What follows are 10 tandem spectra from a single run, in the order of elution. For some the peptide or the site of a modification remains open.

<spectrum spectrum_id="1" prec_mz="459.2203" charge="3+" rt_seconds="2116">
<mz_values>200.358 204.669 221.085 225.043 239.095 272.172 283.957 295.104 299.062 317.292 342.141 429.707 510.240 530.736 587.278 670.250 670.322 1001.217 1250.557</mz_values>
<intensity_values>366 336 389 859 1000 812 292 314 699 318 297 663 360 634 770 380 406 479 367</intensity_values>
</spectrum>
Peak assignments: 272.172 -> y2+; 587.278 -> y5+; 429.707 -> y7++; 530.736 -> y9++
Shortlist:
#1 TTISDDRGEEPR - 0.90
Modifications: none | Share of listed intensity explained: 30% | Organism: Chlorobaculum tepidum | Measured neutral mass: 1374.639 Da

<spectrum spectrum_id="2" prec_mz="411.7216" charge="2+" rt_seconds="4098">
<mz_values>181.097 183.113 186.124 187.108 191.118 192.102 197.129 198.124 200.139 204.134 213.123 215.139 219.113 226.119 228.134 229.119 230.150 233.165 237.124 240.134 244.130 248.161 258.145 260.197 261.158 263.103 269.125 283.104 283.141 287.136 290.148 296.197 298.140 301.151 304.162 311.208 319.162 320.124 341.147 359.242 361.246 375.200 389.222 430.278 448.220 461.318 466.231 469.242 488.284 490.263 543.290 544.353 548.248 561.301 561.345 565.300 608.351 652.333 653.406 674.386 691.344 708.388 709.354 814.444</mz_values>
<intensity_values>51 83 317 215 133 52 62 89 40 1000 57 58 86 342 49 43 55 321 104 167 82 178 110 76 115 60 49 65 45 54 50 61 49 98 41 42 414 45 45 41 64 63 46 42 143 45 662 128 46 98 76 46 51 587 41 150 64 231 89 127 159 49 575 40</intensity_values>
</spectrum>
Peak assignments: 204.134 -> y2+; 319.162 -> y3+; 466.231 -> y4+; 565.300 -> y5+; 652.333 -> y6+; 709.354 -> y7+; 258.145 -> b3+; 186.124 -> y2-H2O+; 187.108 -> y2-NH3+; 301.151 -> y3-H2O+; 448.220 -> y4-H2O+; 691.344 -> y7-H2O+; 240.134 -> b3-H2O+; 230.150 -> a3+; 226.119 -> internal-GSV-H2O; 244.130 -> internal-GSV; 263.103 -> internal-FD; 320.124 -> internal-FDG
Shortlist:
#1 LGSVFDGK - 0.99
Modifications: none | Share of listed intensity explained: 56% | Organism: Chlorobaculum tepidum | Measured neutral mass: 821.429 Da

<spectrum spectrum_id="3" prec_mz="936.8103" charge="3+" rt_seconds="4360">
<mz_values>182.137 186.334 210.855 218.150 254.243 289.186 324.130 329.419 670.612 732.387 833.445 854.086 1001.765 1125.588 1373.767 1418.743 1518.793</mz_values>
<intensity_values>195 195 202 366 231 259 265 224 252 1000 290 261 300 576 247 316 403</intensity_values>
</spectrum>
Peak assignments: 218.150 -> y2+; 289.186 -> y3+; 732.387 -> y8+; 1125.588 -> y24++
Shortlist:
#1 NGSTAQPATASPRPASPAIAETPATSSAAK - 0.60
Measured neutral mass: 2807.409 Da

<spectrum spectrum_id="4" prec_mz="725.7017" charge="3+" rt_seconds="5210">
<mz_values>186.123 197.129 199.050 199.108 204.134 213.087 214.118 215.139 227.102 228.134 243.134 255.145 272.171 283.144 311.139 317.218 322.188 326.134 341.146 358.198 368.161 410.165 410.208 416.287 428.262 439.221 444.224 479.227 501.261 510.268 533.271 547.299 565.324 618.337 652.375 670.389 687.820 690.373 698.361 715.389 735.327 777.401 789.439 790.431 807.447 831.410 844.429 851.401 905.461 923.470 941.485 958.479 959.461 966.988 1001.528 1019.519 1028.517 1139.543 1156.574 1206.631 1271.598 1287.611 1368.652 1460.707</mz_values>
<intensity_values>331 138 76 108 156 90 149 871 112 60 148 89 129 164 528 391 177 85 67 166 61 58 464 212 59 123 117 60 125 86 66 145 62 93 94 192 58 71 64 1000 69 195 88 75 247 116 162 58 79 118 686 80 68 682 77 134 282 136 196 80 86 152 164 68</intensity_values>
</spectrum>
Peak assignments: 272.171 -> y2+; 547.299 -> y4+; 618.337 -> y5+; 715.389 -> y6+; 358.198 -> y6++; 844.429 -> y7+; 941.485 -> y8+; 1028.517 -> y9+; 1156.574 -> y10+; 1271.598 -> y11+; 1368.652 -> y12+; 831.410 -> y14++; 923.470 -> y16++; 966.988 -> y17++; 243.134 -> b2+; 670.389 -> b6+; 807.447 -> b7+; 1019.519 -> b9+; 510.268 -> b9++; 1460.707 -> b13+; 255.145 -> y2-NH3+; 698.361 -> y6-NH3+; 1139.543 -> y10-NH3+; 958.479 -> y17-NH3++; 652.375 -> b6-H2O+; 789.439 -> b7-H2O+; 501.261 -> b9-H2O++; 215.139 -> a2+; 199.108 -> internal-PE-CO; 213.087 -> internal-PD; 227.102 -> internal-PE; 341.146 -> internal-PDQ; 428.262 -> internal-SAIR; 444.224 -> internal-PAFQ
Shortlist:
#1 EISAIRHPDQSPEPAFQPR - 0.99
Modifications: none | Share of listed intensity explained: 62% | Organism: Chlorobaculum tepidum | Measured neutral mass: 2174.083 Da

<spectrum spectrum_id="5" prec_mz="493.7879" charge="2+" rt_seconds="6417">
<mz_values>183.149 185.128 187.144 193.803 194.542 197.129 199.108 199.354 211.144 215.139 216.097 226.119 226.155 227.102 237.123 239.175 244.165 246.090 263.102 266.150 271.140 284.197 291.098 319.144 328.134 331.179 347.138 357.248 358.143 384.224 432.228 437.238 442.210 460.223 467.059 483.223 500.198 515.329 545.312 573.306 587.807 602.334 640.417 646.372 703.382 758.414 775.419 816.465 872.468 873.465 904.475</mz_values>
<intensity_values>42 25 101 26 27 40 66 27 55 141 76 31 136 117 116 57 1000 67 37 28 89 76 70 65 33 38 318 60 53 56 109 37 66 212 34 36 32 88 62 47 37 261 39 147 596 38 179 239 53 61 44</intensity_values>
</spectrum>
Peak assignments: 244.165 -> y2+; 357.248 -> y3+; 545.312 -> y5+; 602.334 -> y6+; 703.382 -> y7+; 816.465 -> y8+; 284.197 -> b3+; 226.155 -> y2-H2O+; 187.144 -> internal-IT-CO; 197.129 -> internal-IT-H2O; 215.139 -> internal-IT; 216.097 -> internal-TGG; 246.090 -> internal-GGM; 347.138 -> internal-TGGM
Shortlist:
#1 GIITGGMIPK - 0.99
Modifications: none | Share of listed intensity explained: 58% | Organism: Chlorobaculum tepidum | Measured neutral mass: 985.561 Da
Probable second peptide in the scan: LPEMLLNR [z=2] - 211.144 -> b2+; 515.329 -> y4+; 646.372 -> y5+; 775.419 -> y6+; 872.468 -> y7+

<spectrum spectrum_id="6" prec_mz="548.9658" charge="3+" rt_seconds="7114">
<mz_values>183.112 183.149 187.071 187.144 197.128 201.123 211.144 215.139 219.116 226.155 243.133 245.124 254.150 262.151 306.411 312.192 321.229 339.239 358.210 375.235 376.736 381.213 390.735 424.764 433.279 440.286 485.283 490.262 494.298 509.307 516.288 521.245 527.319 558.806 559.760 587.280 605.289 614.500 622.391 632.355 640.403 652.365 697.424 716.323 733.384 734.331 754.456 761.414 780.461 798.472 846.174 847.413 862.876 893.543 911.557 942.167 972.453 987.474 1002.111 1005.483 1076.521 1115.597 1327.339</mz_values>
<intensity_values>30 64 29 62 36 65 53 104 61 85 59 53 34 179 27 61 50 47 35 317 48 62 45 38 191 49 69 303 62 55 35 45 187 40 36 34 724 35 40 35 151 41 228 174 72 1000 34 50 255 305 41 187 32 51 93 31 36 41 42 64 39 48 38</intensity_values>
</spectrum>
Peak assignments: 262.151 -> y2+; 375.235 -> y3+; 490.262 -> y4+; 605.289 -> y5+; 734.331 -> y6+; 847.413 -> y7+; 1005.483 -> y9+; 226.155 -> b2+; 339.239 -> b3+; 440.286 -> b4+; 527.319 -> b5+; 640.403 -> b6+; 697.424 -> b7+; 798.472 -> b8+; 911.557 -> b9+; 245.124 -> y2-NH3+; 358.210 -> y3-NH3+; 587.280 -> y5-H2O+; 716.323 -> y6-H2O+; 987.474 -> y9-H2O+; 321.229 -> b3-H2O+; 509.307 -> b5-H2O+; 622.391 -> b6-H2O+; 312.192 -> b6-NH3++; 780.461 -> b8-H2O+; 390.735 -> b8-H2O++; 893.543 -> b9-H2O+; 183.112 -> internal-SI-H2O; 183.149 -> internal-PI-CO; 187.144 -> internal-IT-CO; 197.128 -> internal-IT-H2O; 201.123 -> internal-SI; 211.144 -> internal-PI; 215.139 -> internal-IT; 243.133 -> internal-LE
Shortlist:
#1 KPITSIGTLEDDLSR - 0.99
Modifications: none | Share of listed intensity explained: 80% | Organism: Chlorobaculum tepidum | Measured neutral mass: 1643.876 Da

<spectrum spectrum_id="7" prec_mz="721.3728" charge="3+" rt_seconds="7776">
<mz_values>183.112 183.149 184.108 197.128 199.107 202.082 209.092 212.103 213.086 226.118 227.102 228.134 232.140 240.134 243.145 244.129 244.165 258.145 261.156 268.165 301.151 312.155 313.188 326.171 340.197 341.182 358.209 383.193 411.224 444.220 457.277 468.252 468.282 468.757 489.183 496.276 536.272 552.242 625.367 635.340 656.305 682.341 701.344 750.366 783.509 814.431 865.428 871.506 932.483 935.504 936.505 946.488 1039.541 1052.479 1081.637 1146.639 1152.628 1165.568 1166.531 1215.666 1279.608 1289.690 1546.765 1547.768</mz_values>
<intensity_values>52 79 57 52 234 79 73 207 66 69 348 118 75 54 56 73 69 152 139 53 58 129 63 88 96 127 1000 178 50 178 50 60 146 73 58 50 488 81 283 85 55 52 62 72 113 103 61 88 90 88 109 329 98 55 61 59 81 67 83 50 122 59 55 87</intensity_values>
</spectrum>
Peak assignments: 261.156 -> y2+; 358.209 -> y3+; 457.277 -> y4+; 625.367 -> y6+; 313.188 -> y6++; 1039.541 -> y10+; 1152.628 -> y11+; 1289.690 -> y12+; 258.145 -> b3+; 243.145 -> y2-H2O+; 244.129 -> y2-NH3+; 340.197 -> y3-H2O+; 341.182 -> y3-NH3+; 240.134 -> b3-H2O+; 268.165 -> internal-PAV; 301.151 -> internal-NSV; 326.171 -> internal-DIP
Shortlist:
#1 SGINSVQWHLGEDIPAVPNK picked at isotope +1 - 0.90
Modifications: none | Share of listed intensity explained: 34% | Measured neutral mass: 2161.097 Da (M+1 peak)

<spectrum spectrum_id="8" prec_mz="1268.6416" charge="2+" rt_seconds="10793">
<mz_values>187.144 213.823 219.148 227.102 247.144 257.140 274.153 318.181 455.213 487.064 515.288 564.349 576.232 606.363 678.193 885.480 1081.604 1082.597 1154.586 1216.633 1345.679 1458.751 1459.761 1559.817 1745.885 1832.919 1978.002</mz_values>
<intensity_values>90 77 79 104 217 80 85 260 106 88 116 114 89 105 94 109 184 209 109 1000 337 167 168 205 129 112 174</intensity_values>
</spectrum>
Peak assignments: 564.349 -> y4+; 885.480 -> y7+; 1216.633 -> y10+; 1345.679 -> y11+; 1458.751 -> y12+; 1559.817 -> y13+; 1745.885 -> y14+; 1832.919 -> y15+; 247.144 -> b2+; 318.181 -> b3+; 219.148 -> a2+; 227.102 -> internal-EP; 1459.761 -> y12+ M+1
Shortlist:
#1 VFALEGSSWTLEPYAGYTYLLR - 0.90
Modifications: none | Share of listed intensity explained: 65% | Organism: Chlorobaculum tepidum | Measured neutral mass: 2535.269 Da

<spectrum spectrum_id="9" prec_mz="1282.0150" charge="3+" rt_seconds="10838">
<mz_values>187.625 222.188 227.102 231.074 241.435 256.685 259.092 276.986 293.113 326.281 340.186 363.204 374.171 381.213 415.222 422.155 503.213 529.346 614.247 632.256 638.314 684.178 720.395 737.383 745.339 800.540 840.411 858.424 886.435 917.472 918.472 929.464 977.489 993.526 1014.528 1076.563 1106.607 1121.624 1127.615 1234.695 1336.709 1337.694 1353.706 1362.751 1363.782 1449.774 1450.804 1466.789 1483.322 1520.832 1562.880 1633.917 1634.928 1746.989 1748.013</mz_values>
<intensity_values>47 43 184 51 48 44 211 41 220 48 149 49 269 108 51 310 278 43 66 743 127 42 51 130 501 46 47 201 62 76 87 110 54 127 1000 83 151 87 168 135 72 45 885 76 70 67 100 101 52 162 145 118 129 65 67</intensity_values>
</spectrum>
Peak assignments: 917.472 -> y8+; 1014.528 -> y9+; 1127.615 -> y10+; 1353.706 -> y12+; 1466.789 -> y13+; 374.171 -> b3+; 503.213 -> b4+; 632.256 -> b5+; 745.339 -> b6+; 858.424 -> b7+; 929.464 -> b8+; 1449.774 -> y13-NH3+; 614.247 -> b5-H2O+; 840.411 -> b7-H2O+; 227.102 -> internal-PE; 259.092 -> internal-EE; 293.113 -> internal-YE; 340.186 -> internal-PEI; 381.213 -> internal-PPSV; 422.155 -> internal-YEE; 638.314 -> internal-PPSVQE; 918.472 -> y8+ M+1
Shortlist:
#1 (pyro)-QVYEELLASGAIKPKPEIDEALLPELPPSVQEVMK - 0.90
Modifications: cyclisation to pyroglutamate on the N-terminus | Share of listed intensity explained: 70% | Organism: Chlorobaculum tepidum | Measured neutral mass: 3843.023 Da

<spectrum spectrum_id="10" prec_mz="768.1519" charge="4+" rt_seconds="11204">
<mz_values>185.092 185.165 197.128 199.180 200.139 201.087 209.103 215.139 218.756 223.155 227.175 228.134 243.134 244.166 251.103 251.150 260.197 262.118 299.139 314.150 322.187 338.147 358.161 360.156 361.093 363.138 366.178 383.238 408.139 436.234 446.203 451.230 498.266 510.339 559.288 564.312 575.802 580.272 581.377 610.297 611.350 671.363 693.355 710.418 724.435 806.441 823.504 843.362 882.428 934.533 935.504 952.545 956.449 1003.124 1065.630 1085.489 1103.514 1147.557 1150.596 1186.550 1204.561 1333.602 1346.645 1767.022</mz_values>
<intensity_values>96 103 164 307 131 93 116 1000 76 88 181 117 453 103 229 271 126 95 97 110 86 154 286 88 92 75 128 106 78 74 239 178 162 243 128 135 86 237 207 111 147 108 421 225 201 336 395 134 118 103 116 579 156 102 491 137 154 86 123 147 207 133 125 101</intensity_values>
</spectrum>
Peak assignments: 260.197 -> y2+; 510.339 -> y4+; 581.377 -> y5+; 710.418 -> y6+; 823.504 -> y7+; 952.545 -> y8+; 1065.630 -> y9+; 243.134 -> b2+; 358.161 -> b3+; 1085.489 -> b9+; 934.533 -> y8-H2O+; 215.139 -> a2+; 322.187 -> internal-AHI; 338.147 -> internal-EAH; 408.139 -> internal-EDY; 446.203 -> internal-PSFN; 451.230 -> internal-LEAH; 559.288 -> internal-PSFNL
Shortlist:
#1 LEDYEALNHIFTPSFNLLELEAHILK - 0.90
Modifications: none | Share of listed intensity explained: 44% | Organism: Chlorobaculum tepidum | Measured neutral mass: 3068.578 Da

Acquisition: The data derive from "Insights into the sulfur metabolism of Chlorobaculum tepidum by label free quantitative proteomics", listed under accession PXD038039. Source species: Chlorobaculum tepidum TLS. The proteins had been digested by trypsin. Frag. method: HCD.